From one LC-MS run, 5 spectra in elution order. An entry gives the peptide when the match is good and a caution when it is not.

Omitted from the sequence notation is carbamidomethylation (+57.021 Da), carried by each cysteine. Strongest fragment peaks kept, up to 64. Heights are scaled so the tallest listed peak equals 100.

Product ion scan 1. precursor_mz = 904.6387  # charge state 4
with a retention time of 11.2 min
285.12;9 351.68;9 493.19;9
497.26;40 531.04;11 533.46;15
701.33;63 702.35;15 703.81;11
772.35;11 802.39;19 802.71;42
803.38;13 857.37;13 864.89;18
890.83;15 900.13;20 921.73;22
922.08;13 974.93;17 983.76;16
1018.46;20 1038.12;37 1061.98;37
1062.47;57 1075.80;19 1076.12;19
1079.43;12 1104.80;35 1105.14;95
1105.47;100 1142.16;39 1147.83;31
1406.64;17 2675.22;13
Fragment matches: 285.12 -> b3-H2O; 497.26 -> y4; 701.33 -> y6; 772.35 -> y15++; 802.39 -> y7; 864.89 -> y17++; 900.13 -> parent-NH3++++; 921.73 -> y28+++; 974.93 -> y19++; 1018.46 -> y20++; 1061.98 -> y21++; 1075.80 -> y32+++; 1104.80 -> y33+++; 1406.64 -> y14
Candidates:
  SSQSNYGQHGSGSSQSSGYGQHGSSSGQTTGFGQHR as its M+1 isotope	fairly confident
Mods: none
Bond coverage: 12 of 35

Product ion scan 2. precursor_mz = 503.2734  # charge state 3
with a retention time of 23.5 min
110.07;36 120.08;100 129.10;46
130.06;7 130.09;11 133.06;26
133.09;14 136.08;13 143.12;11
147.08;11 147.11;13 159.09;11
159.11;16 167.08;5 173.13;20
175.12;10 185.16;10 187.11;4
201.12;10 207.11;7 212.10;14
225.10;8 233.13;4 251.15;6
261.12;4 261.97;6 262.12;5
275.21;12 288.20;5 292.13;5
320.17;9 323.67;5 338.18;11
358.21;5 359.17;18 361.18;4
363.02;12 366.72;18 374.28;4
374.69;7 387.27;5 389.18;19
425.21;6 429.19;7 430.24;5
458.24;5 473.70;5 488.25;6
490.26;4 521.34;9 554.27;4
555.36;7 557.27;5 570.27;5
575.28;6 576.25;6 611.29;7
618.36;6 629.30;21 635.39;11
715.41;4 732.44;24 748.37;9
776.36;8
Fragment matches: 110.07 -> immonium H; 120.08 -> immonium F; 129.10 -> y1-H2O; 130.09 -> y1-NH3; 147.11 -> y1; 173.13 -> a2; 201.12 -> b2; 212.10 -> PN internal; 225.10 -> HS internal; 251.15 -> IH internal; 262.12 -> NF internal; 275.21 -> y2; 292.13 -> SFG internal; 320.17 -> b3-H2O; 338.18 -> b3; 358.21 -> y6-NH3++; 359.17 -> FPN internal; 361.18 -> NFV internal; 366.72 -> y6++; 374.28 -> y3; 425.21 -> b4; 429.19 -> HSFG internal; 458.24 -> PNFV internal; 521.34 -> y4; 554.27 -> b5-H2O; 611.29 -> b6-H2O; 618.36 -> y5-NH3; 629.30 -> b6; 635.39 -> y5; 715.41 -> y6-NH3; 732.44 -> y6; 748.37 -> a7; 776.36 -> b7
Candidates:
  SIHSFGFPNFVKK	confident
Mods: none
Precursor error: +0.0 ppm
Bond coverage: 10 of 12

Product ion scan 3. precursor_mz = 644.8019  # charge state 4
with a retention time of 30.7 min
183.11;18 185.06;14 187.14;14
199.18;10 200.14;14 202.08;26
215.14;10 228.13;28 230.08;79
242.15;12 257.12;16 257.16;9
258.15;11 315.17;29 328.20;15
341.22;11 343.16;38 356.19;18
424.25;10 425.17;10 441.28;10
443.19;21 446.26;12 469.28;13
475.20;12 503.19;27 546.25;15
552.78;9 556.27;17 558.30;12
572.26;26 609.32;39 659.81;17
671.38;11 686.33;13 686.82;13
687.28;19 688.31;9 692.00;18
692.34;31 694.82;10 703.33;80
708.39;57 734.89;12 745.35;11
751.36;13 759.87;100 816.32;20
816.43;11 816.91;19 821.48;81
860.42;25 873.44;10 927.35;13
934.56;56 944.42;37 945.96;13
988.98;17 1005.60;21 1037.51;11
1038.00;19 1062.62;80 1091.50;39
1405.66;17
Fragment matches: 200.14 -> NL-CO internal; 202.08 -> a2; 228.13 -> NL internal; 230.08 -> b2; 257.16 -> y2-H2O; 258.15 -> y2-NH3; 315.17 -> a3; 341.22 -> NII internal; 343.16 -> b3; 443.19 -> PSGSN internal; 475.20 -> a4; 503.19 -> b4; 546.25 -> y8++; 556.27 -> PSGSNI internal; 572.26 -> y4; 659.81 -> y10++; 687.28 -> b6; 692.00 -> y18+++; 692.34 -> y18+++ isotope; 694.82 -> y11-NH3++; 703.33 -> y11++; 745.35 -> y19+++; 751.36 -> y12-NH3++; 759.87 -> y12++; 816.32 -> y6; 873.44 -> y14++; 927.35 -> b9-H2O; 944.42 -> y7; 988.98 -> y17++; 1037.51 -> y18++; 1038.00 -> y18++ isotope; 1091.50 -> y8; 1405.66 -> y11
Candidates:
  N(deam)NLCPSGSNIISNLFKEDCHQK	leaning
  NN(deam)LCPSGSNIISNLFKEDCHQK	doubtful

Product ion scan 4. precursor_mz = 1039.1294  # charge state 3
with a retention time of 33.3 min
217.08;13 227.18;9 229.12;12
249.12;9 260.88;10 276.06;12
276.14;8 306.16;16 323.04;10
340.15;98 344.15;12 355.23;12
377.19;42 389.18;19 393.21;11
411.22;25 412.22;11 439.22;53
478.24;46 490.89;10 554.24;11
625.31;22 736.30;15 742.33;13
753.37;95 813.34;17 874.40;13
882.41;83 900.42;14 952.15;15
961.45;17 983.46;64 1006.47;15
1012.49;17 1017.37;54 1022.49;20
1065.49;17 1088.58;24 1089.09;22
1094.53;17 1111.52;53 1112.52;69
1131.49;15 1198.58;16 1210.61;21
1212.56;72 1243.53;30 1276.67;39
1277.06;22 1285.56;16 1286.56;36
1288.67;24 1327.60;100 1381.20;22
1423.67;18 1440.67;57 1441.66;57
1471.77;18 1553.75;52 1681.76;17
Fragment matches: 217.08 -> DT internal; 227.18 -> IL internal; 229.12 -> VE internal; 249.12 -> FT internal; 276.06 -> DC internal; 276.14 -> QF internal; 306.16 -> y2; 344.15 -> EVD internal; 377.19 -> y3; 478.24 -> y4; 625.31 -> y5; 753.37 -> y6; 882.41 -> y7; 983.46 -> y8; 1111.52 -> y10; 1112.52 -> y10 isotope; 1212.56 -> y11; 1243.53 -> y21-NH3++; 1327.60 -> y12; 1440.67 -> y13; 1553.75 -> y14
Candidates:
  (ac)-QVEVDCQQCMLEILDTAGTEQFTAMR	fairly confident
Mods: acetylation on the N-terminus
Precursor error: -3.3 ppm
Bond coverage: 12 of 25

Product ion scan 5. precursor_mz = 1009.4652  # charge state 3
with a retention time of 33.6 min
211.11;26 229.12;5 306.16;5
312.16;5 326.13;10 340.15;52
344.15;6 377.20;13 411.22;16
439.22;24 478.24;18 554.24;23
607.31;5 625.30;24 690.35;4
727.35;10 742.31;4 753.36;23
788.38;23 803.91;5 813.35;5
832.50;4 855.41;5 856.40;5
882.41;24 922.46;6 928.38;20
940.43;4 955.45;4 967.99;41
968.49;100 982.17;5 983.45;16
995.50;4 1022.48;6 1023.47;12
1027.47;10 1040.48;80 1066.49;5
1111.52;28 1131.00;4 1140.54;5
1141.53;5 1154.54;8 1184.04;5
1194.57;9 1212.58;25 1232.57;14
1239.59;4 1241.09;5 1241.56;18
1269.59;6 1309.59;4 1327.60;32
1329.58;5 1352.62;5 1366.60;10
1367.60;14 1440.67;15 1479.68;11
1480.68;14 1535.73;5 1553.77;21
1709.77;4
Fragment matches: 211.11 -> VE-H2O internal; 229.12 -> VE internal; 306.16 -> y2; 326.13 -> EVD-H2O internal; 344.15 -> EVD internal; 377.20 -> y3; 478.24 -> y4; 607.31 -> y5-H2O; 625.30 -> y5; 753.36 -> y6; 882.41 -> y7; 940.43 -> b8; 955.45 -> y17-NH3++; 983.45 -> y8; 1022.48 -> y9-H2O; 1023.47 -> y9-NH3; 1040.48 -> y9; 1111.52 -> y10; 1194.57 -> y11-H2O; 1212.58 -> y11; 1309.59 -> y12-H2O; 1327.60 -> y12; 1440.67 -> y13; 1535.73 -> y14-H2O; 1553.77 -> y14
Candidates:
  (ac)-QVEVDAQQCMLEILDTAGTEQFTAMR	confident
Mods: acetylation on the N-terminus
Precursor error: -3.1 ppm
Bond coverage: 14 of 25

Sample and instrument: The sample originates from Homo sapiens. The sample: material: extracellular vesicles from monocyte-derived macrophages. Proteins were proteolysed with trypsin. The fragmentation method was HCD.